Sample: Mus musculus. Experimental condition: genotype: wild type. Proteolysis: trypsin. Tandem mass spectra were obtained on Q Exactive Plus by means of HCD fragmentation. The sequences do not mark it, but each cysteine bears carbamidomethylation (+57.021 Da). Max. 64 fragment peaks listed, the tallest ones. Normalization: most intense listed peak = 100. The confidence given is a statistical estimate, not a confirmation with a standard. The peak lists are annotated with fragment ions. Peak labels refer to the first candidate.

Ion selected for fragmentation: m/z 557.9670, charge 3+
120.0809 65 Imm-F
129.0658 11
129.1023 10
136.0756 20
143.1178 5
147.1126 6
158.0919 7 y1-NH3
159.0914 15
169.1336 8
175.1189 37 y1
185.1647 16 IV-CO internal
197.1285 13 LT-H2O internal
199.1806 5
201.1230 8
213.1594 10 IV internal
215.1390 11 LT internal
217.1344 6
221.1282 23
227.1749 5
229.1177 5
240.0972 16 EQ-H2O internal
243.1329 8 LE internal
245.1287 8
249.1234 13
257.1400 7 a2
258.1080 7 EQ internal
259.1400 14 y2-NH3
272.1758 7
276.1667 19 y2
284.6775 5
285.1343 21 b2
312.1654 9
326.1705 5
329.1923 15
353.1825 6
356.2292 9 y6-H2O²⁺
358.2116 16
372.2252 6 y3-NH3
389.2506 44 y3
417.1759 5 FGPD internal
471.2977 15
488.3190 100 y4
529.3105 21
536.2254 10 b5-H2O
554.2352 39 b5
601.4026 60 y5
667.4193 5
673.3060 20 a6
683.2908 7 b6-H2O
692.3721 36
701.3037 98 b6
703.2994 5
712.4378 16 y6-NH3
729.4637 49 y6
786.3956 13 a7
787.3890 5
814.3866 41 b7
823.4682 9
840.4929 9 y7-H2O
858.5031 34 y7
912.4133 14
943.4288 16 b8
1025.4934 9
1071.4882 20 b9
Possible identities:
1. HFGPDFLEQIVLTR | 0.99
Modifications: none; Backbone bonds with an ion: 10 of 13; Observed mass: 1670.879 Da